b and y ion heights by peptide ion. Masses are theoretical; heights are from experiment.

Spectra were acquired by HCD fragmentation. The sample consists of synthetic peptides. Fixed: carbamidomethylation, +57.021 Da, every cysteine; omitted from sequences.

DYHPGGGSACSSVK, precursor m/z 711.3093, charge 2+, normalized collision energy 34
147.113 (8.31) [y1]
246.181 (2.12) [y2]
416.156 (55.03) [b3]
503.735 (11.82) [y11^2]
572.264 (10.96) [y12^2]
580.276 (4.26) [y5]
653.796 (1.88) [y13^2]
795.367 (1.92) [y8]
842.343 (6.39) [b9]
852.388 (4.70) [y9]
909.409 (13.48) [y10]
1006.462 (100.00) [y11]

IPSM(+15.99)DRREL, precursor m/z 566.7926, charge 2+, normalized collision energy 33
211.144 (6.23) [b2]
287.177 (19.68) [y4^2]
344.690 (3.78) [y5^2]
417.246 (4.07) [y3]
436.724 (3.34) [b7^2]
501.245 (13.13) [b8^2]
510.251 (100.00) [y8^2]
560.238 (18.59) [b5]
573.347 (36.30) [y4]

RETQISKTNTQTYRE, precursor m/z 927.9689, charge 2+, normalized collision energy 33
286.151 (24.11) [b2]
304.162 (17.15) [y2]
387.199 (17.72) [b3]
628.341 (33.35) [b5]
715.373 (24.10) [b6]
785.397 (13.82) [y13^2]
797.379 (23.80) [y6]
854.442 (100.00) [b14^2]
911.422 (57.08) [y7]
1012.469 (20.70) [y8]
1140.564 (22.08) [y9]
1227.596 (37.06) [y10]
1569.787 (16.37) [y13]

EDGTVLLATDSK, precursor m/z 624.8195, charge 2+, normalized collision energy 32
147.113 (10.22) [y1]
234.145 (22.92) [y2]
245.077 (9.99) [b2]
302.098 (2.91) [b3]
349.172 (19.32) [y3]
403.146 (6.60) [b4]
450.219 (32.40) [y4]
502.214 (2.47) [b5]
521.257 (66.70) [y5]
615.298 (4.21) [b6]
634.341 (76.03) [y6]
747.425 (100.00) [y7]
846.493 (38.43) [y8]
947.541 (6.06) [y9]
1004.562 (17.57) [y10]
1119.589 (4.97) [y11]

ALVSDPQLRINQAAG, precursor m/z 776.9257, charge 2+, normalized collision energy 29
147.076 (4.18) [y2]
185.128 (81.98) [b2]
218.114 (2.69) [y3]
284.197 (29.44) [b3]
346.172 (3.82) [y4]
371.229 (8.31) [b4]
460.215 (2.09) [y5]
486.256 (13.10) [b5]
490.780 (1.75) [b9^2]
534.301 (11.94) [y10^2]
573.299 (1.19) [y6]
604.343 (2.62) [b11^2]
635.331 (1.58) [y12^2]
668.373 (14.39) [b12^2]
684.865 (1.12) [y13^2]
703.891 (10.22) [b13^2]
711.367 (2.45) [b7]
729.400 (12.68) [y7]
824.451 (2.57) [b8]
842.484 (5.05) [y8]
970.543 (3.86) [y9]
980.552 (6.93) [b9]
1067.596 (100.00) [y10]
1093.636 (8.27) [b10]
1182.623 (15.78) [y11]
1207.679 (9.88) [b11]
1269.655 (41.63) [y12]
1335.738 (3.56) [b12]
1368.723 (9.97) [y13]
1406.775 (1.37) [b13]

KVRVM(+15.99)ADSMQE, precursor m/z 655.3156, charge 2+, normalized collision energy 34
148.060 (100.00) [y1]
276.119 (52.29) [y2]
351.210 (6.03) [b6^2]
384.272 (6.63) [b3]
408.723 (23.96) [b7^2]
452.239 (45.99) [b8^2]
517.760 (43.46) [b9^2]
581.789 (37.71) [b10^2]
630.376 (15.80) [b5]
816.440 (42.42) [b7]
903.472 (38.01) [b8]
1034.512 (64.51) [b9]
1162.571 (8.66) [b10]
1181.529 (10.96) [y10]

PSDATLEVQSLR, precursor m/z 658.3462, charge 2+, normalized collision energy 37
175.119 (100.00) [y1]
185.092 (60.40) [b2]
288.203 (53.08) [y2]
300.119 (76.61) [b3]
371.156 (32.28) [b4]
503.294 (20.81) [y4]
602.362 (42.04) [y5]
731.405 (59.03) [y6]
844.489 (53.81) [y7]
945.536 (73.49) [y8]
1016.573 (33.96) [y9]
1131.600 (38.35) [y10]
1218.632 (72.02) [y11]

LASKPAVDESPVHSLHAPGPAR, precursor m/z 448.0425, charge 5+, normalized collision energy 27
175.119 (11.99) [y1]
185.128 (19.06) [b2]
249.145 (55.57) [y5^2]
284.664 (4.07) [y6^2]
343.209 (12.88) [y3]
353.193 (3.43) [y7^2]
400.230 (27.73) [y4]
413.563 (5.37) [y12^3]
442.574 (7.29) [y13^3]
453.251 (3.99) [y9^2]
497.283 (100.00) [y5]
521.781 (27.93) [y10^2]
523.930 (2.65) [y15^3]
548.288 (4.20) [b11^2]
556.953 (4.28) [y16^3]
556.962 (4.28) [b16^3]
568.320 (21.50) [y6]
571.315 (6.20) [y11^2]
612.983 (24.02) [y18^3]
612.992 (24.02) [b18^3]
619.841 (28.25) [y12^2]
663.357 (12.82) [y13^2]
705.379 (10.88) [y7]
709.867 (7.06) [b14^2]
727.879 (8.06) [y14^2]
785.392 (19.27) [y15^2]
834.926 (10.50) [y16^2]
834.939 (10.50) [b16^2]
870.445 (11.68) [y17^2]
870.457 (11.68) [b17^2]
905.495 (9.01) [y9]

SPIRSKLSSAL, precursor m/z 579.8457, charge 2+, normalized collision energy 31
132.102 (69.43) [y1]
185.092 (100.00) [b2]
203.139 (38.26) [y2]
391.748 (23.30) [b7^2]
435.264 (39.97) [b8^2]
454.277 (33.30) [b4]
669.404 (46.61) [b6]
782.488 (77.25) [b7]
869.520 (38.26) [b8]
956.552 (32.52) [b9]

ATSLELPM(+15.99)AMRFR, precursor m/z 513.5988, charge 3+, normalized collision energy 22
173.092 (14.76) [b2]
462.731 (11.86) [y7^2]
502.251 (7.94) [b5]
519.273 (18.12) [y8^2]
583.794 (47.05) [y9^2]
640.336 (23.38) [y10^2]
683.852 (100.00) [y11^2]
734.376 (4.05) [y12^2]

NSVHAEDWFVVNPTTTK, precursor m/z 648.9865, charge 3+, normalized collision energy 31
147.113 (11.76) [y1]
274.158 (3.70) [y5^2]
349.208 (10.72) [y3]
438.210 (5.54) [b4]
450.256 (5.12) [y4]
470.201 (12.88) [b8^2]
509.247 (7.06) [b5]
543.736 (8.33) [b9^2]
547.309 (75.83) [y5]
638.289 (8.49) [b6]
661.352 (78.08) [y6]
753.316 (34.62) [b7]
760.420 (100.00) [y7]
859.488 (51.90) [y8]
915.955 (4.16) [y16^2]
939.396 (52.10) [b8]
1006.557 (8.94) [y9]
1086.464 (55.96) [b9]
1185.532 (18.41) [b10]

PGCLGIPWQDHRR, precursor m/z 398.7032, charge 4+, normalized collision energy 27
155.081 (1.82) [b2]
175.119 (9.41) [y1]
234.643 (20.74) [y3^2]
315.112 (8.17) [b3]
332.170 (16.56) [y7^3]
356.186 (3.95) [y5^2]
428.196 (3.38) [b4]
449.226 (17.37) [y6^2]
468.279 (8.42) [y3]
485.218 (31.74) [b5]
497.752 (100.00) [y7^2]
554.294 (3.47) [y8^2]
598.302 (1.66) [b6]

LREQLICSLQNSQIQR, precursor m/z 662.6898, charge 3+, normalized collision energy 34
175.119 (29.39) [y1]
264.150 (3.16) [b4^2]
270.192 (3.19) [b2]
303.178 (24.02) [y2]
320.692 (8.69) [b5^2]
373.201 (1.09) [y6^2]
377.235 (7.21) [b6^2]
399.235 (6.67) [b3]
416.262 (22.13) [y3]
457.250 (2.45) [b7^2]
500.766 (2.49) [b8^2]
527.294 (36.13) [b4]
544.320 (21.00) [y4]
621.337 (2.14) [b10^2]
631.352 (48.02) [y5]
640.378 (88.67) [b5]
730.388 (1.07) [y12^2]
745.395 (100.00) [y6]
753.462 (67.53) [b6]
873.454 (89.75) [y7]
913.492 (15.55) [b7]
986.538 (14.25) [y8]
1000.524 (42.80) [b8]
1073.570 (23.97) [y9]
1113.609 (20.68) [b9]
1233.600 (18.33) [y10]
1241.667 (7.42) [b10]